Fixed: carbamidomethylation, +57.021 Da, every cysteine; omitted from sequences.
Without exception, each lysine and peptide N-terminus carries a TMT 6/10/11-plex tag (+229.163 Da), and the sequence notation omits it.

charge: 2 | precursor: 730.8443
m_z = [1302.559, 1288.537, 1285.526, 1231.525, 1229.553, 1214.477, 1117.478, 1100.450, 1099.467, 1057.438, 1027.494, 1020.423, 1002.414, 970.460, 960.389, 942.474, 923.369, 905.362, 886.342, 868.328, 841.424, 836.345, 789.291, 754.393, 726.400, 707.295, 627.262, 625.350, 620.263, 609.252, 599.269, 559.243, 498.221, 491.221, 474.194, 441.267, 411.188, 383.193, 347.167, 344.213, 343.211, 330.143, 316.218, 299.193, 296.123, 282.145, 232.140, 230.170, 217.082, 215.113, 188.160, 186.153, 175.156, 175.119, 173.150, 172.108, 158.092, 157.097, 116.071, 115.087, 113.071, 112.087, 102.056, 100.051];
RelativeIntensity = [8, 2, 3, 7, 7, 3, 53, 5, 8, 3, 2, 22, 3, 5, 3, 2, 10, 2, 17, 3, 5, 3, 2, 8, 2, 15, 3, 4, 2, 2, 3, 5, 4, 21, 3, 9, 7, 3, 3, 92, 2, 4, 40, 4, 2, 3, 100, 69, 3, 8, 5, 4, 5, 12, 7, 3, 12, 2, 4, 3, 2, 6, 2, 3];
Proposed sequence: NPPSESEGSDGR (99%)
Modified residues: only the fixed ones
Explained intensity: 84%
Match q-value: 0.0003
Organism: Homo sapiens
Precursor neutral mass: 1459.674 Da
Residues the ladder does not order: none
Peak labels: 175.119 y1 | 232.140 y2 | 347.167 y3 | 491.221 y5 | 620.263 y6 | 707.295 y7 | 836.345 y8 | 923.369 y9 | 1020.423 y10 | 1117.478 y11 | 559.243 y11^2+ | 344.213 b1 | 441.267 b2 | 625.350 b4 | 754.393 b5 | 841.424 b6 | 970.460 b7 | 1027.494 b8 | 1229.553 b10 | 158.092 y1-NH3 | 215.113 y2-NH3 | 330.143 y3-NH3 | 474.194 y5-NH3 | 905.362 y9-H2O | 1002.414 y10-H2O | 1099.467 y11-H2O | 1100.450 y11-NH3 | 316.218 a1 | 726.400 a5 | 942.474 a7 | 217.082 SE internal | 282.145 PPS internal | 411.188 PPSE internal | 498.221 PPSES internal | 627.262 PPSESE internal | 102.056 immonium E | 112.087 immonium R-NH3 | 230.170 whole tag

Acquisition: The analysed material came from Homo sapiens. Proteolysis: trypsin.